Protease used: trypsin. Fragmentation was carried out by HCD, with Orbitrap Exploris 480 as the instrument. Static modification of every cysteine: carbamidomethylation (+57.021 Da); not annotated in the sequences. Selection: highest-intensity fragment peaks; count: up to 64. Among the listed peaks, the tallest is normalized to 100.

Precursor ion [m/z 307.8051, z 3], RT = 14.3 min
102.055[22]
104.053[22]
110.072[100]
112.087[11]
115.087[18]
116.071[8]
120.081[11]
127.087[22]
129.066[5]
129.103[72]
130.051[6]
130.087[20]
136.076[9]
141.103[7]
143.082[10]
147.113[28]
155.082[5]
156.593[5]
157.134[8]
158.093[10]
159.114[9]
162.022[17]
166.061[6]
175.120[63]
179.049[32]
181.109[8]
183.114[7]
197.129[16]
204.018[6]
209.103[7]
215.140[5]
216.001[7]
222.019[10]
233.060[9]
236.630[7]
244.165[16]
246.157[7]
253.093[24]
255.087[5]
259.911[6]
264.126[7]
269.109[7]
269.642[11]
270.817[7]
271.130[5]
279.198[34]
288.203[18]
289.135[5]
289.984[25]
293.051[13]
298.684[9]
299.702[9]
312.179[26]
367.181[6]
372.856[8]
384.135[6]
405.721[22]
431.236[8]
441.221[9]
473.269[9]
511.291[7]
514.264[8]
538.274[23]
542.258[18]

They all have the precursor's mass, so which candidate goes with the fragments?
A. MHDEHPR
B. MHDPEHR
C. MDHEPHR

B = MHDPEHR. Totals of matched b and y ions: 5 for A, 8 for B and 6 for C.

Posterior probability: 95%
What each peak is: {"110.072": "imm H", "175.120": "y1+", "312.179": "y2+", "538.274": "y4+", "102.055": "imm E", "104.053": "imm M", "112.087": "imm R-NH3", "269.642": "y4++", "158.093": "y1-NH3+", "441.221": "y3+", "264.126": "y6+++", "269.109": "b2+", "384.135": "b3+", "156.593": "y2++"}